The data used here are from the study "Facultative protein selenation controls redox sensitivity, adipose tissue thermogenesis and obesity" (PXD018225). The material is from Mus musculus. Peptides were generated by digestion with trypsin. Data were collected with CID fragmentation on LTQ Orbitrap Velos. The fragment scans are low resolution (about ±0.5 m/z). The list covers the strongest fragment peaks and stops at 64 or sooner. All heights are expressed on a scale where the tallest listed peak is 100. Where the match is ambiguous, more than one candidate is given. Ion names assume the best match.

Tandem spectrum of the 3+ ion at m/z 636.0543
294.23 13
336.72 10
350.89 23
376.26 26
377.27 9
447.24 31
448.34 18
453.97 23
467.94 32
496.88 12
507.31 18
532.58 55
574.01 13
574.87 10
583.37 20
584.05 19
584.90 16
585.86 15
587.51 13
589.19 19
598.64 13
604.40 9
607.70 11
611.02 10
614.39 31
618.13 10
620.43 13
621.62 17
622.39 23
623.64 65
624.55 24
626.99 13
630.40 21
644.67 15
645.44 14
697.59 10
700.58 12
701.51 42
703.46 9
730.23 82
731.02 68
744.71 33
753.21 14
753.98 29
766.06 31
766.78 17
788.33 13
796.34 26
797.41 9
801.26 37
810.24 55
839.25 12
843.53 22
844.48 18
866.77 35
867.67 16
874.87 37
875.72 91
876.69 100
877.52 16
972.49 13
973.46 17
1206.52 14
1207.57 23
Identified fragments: 294.23 (b1^2+); 350.89 (b2^2+); 467.94 (b4^2+); 532.58 (b5^2+); 587.51 (b1); 589.19 (b6^2+); 630.40 (parent-18^3+); 700.58 (b2); 730.23 (y5); 810.24 (b9^2+); 843.53 (y6); 866.77 (b10^2+); 972.49 (y7); 1206.52 (y9)
Best match: [TMT6plex]-K[TMT6plex]LPHELC[Nethylmaleimide]TLIR
Probability correct: 99%
Modified residues: a TMT 6/10/11-plex tag on the N-terminus, a TMT 6/10/11-plex tag on K1 and N-ethylmaleimide on C7 | Formula: C81[13C]8H150N20[15N]2O21S | Precursor error: +7.1 ppm | Share of listed intensity explained: 26% | Backbone bonds with an ion: 7 of 10 | Precursor neutral mass: 1905.141 Da | Residues whose order the peaks leave open: P3-H4, C7-L9